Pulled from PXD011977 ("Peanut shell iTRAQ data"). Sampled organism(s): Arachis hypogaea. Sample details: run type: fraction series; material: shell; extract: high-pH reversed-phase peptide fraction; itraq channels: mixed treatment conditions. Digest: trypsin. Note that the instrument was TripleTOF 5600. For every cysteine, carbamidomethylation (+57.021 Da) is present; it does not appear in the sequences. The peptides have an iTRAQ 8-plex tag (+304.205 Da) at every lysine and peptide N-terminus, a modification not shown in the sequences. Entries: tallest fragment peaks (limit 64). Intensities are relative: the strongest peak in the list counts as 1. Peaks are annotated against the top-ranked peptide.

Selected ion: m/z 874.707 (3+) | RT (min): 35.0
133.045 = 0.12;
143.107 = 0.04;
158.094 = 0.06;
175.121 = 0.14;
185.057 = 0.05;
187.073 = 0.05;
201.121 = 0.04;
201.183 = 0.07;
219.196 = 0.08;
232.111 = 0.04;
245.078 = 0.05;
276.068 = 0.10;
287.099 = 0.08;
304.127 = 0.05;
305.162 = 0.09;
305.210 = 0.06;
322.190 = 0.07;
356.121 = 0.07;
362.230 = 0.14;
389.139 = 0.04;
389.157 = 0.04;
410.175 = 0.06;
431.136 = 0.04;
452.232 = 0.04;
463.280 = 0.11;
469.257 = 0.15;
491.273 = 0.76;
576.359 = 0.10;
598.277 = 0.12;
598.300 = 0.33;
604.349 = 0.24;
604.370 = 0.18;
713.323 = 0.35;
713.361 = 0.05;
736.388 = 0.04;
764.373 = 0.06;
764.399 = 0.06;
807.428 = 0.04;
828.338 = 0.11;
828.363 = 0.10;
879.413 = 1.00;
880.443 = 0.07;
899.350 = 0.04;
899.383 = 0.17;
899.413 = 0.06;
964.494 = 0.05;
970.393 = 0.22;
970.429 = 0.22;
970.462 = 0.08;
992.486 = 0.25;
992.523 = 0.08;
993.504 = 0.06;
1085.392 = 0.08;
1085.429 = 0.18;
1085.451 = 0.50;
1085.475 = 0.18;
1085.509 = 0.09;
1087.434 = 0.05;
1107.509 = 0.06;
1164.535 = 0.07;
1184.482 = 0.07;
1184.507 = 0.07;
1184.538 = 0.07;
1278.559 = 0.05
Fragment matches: 175.12 y1 +R; 322.19 y2 +F; 469.26 y3 +F; 598.30 y4 +E; 713.32 y5 +D; 828.36 y6 +D; 899.38 y7 +A; 970.43 y8 +A; 1085.45 y9 +D; 1184.51 y10 +V; 362.23 b1 +G; 491.27 b2 +E; 604.37 b3 +I; 764.40 b4 +C; 879.41 b5 +D; 992.49 b6 +I; 1107.51 b7 +N(+0.98); 1164.54 b8 +G; 158.09 y1-NH3; 305.16 y2-NH3; 452.23 y3-NH3; 463.28 a2; 576.36 a3; 187.07 internal DA; 245.08 internal DE; 287.10 internal N(+0.98)GN; 431.14 internal ADDE; 305.21 intact tag
Sequence: GEICDIN(+0.98)GNCVDAADDEFFR (95%)
Modified residues: deamidation on N7 | Monoisotopic mass: 2621.1317 Da | Observed mass: 2621.099 Da | Stretches of unproven order: N9-C10